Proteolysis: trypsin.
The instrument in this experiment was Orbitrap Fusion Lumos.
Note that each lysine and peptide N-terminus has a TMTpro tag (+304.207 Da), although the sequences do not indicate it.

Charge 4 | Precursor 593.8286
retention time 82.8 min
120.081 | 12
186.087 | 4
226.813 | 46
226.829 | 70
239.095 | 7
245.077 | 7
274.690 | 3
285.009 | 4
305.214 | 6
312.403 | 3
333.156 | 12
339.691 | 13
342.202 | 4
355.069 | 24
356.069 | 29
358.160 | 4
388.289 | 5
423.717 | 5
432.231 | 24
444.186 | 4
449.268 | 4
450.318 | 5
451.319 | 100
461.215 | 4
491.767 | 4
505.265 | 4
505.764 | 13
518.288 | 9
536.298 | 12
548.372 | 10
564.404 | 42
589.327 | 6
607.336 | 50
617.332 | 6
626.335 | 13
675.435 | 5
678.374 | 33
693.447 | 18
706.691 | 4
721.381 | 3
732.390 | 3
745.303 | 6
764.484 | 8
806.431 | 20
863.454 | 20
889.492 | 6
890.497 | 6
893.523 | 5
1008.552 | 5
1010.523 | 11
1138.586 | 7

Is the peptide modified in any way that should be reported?
No, none.

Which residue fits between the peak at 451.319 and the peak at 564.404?
Gap of 113.085 observed, consistent with residue mass 113.084 for leucine or isoleucine (L/I).

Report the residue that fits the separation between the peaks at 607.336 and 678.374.
Taking the difference yields 71.038, in agreement with alanine (A), residue mass 71.037.

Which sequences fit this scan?
SGSAAQGFQLLDEAELK
Probability correct: 0.99

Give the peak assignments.
451.32 [y1], 607.34 [b4], 564.40 [y2], 678.37 [b5], 863.45 [b7], 806.43 [b6], 693.45 [y3], 333.16 [internal QGF], 536.30 [b3], 120.08 [imm. F], 1010.52 [b8], 518.29 [b3-H2O], 764.48 [y4], 1138.59 [b9], 245.08 [internal DE], 305.21 [tag ion], 589.33 [precursor-H2O++++], 893.52 [y5], 675.44 [y3-H2O], 1008.55 [y6], 461.22 [internal QGFQ], 449.27 [b2], 342.20 [internal LLD], 186.09 [internal QG], 358.16 [internal LDE]

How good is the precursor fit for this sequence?
The calculated value is m/z 593.8293, and the resulting error is -1.2 ppm.

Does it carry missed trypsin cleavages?
None were missed.

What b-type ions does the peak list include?
b2, b3, b4, b5, b6, b7, b8 and b9.

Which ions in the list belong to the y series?
y1, y2, y3, y4, y5 and y6.